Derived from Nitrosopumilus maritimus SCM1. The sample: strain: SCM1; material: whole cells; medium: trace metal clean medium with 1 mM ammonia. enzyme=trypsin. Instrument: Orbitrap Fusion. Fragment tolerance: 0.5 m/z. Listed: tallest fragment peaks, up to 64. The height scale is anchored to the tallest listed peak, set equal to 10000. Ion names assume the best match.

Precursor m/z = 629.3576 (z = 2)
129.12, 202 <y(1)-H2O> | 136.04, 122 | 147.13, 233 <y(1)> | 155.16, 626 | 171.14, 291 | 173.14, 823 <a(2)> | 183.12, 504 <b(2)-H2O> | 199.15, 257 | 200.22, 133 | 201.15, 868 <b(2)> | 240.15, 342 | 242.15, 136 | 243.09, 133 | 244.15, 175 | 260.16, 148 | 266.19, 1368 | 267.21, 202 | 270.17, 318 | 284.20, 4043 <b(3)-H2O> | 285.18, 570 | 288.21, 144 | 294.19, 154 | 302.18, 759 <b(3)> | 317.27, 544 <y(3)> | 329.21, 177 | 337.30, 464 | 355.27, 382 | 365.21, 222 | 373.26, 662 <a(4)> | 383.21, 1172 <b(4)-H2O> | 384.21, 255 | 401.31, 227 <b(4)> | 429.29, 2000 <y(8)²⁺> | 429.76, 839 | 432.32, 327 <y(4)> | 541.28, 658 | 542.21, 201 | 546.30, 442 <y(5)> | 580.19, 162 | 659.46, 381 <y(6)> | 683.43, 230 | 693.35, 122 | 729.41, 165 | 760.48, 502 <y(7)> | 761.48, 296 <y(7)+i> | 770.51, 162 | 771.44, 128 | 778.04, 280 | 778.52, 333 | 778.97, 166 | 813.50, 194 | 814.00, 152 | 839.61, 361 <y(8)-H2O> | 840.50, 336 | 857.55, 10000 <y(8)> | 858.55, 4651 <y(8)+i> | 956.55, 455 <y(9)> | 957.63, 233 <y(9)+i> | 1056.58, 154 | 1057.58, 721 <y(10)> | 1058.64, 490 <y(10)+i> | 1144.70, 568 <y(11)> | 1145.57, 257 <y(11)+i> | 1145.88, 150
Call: ISTVPTINDGLK, 0.99
Mods: none | Formula: C55H96N14O19 | Calculated mass: 1256.6976 Da | Share of listed intensity explained: 74% | Species: Nitrosopumilus maritimus | Neutral mass: 1256.701 Da | Residues the ladder does not order: G10-L11